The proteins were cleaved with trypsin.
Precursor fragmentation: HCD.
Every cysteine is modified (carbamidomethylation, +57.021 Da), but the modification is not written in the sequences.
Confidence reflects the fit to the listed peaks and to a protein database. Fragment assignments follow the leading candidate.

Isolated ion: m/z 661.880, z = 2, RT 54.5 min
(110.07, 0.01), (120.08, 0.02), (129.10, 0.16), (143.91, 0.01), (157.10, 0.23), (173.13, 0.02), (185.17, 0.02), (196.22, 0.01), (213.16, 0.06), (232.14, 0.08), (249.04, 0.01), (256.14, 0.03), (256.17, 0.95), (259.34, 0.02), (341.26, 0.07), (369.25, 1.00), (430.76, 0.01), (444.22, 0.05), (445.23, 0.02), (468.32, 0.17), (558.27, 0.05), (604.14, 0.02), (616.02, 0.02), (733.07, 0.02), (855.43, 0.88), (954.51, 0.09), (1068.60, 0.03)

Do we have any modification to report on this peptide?
Yes, namely carbamylation on the N-terminus.

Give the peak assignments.
- y2, 232.14
- y4, 444.22
- y5, 558.27
- y8, 855.43
- y9, 954.51
- b1, 157.10
- b2, 256.17
- b3, 369.25
- b4, 468.32
- a1, 129.10
- a3, 341.26
- internal VI-CO, 185.17
- internal VI, 213.16

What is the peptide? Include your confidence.
[Carbamyl]-IVIVPSLNPDGR [near certain, 99%]